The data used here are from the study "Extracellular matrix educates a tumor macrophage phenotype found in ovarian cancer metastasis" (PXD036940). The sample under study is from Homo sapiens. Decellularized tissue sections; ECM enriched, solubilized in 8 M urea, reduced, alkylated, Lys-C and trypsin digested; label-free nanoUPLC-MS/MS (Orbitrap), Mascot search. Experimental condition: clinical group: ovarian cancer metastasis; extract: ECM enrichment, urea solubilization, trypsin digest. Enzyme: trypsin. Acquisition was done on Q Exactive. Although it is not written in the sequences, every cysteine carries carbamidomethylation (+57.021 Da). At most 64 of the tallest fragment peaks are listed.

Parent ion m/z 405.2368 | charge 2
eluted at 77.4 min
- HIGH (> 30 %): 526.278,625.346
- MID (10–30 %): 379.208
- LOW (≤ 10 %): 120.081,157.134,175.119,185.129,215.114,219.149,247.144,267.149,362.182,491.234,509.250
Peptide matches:
#1 AIVFFGR: 99%
Modified residues: none | Explained intensity: 97% | Bond coverage: 4 of 6 | Protein match: Amine oxidase [copper-containing] 3 (AOC3, Q16853) | Precursor neutral mass: 808.459 Da | Termini: one end was not made by the enzyme | Order taken from the database: A1-I2, F5-G6
Ion assignments: {"120.08": "immonium F", "157.13": "a2", "175.12": "y1", "185.13": "b2", "215.11": "y2-NH3", "219.15": "int(VF-CO)", "247.14": "int(VF)", "362.18": "y3-NH3", "379.21": "y3", "509.25": "y4-NH3", "526.28": "y4", "625.35": "y5"}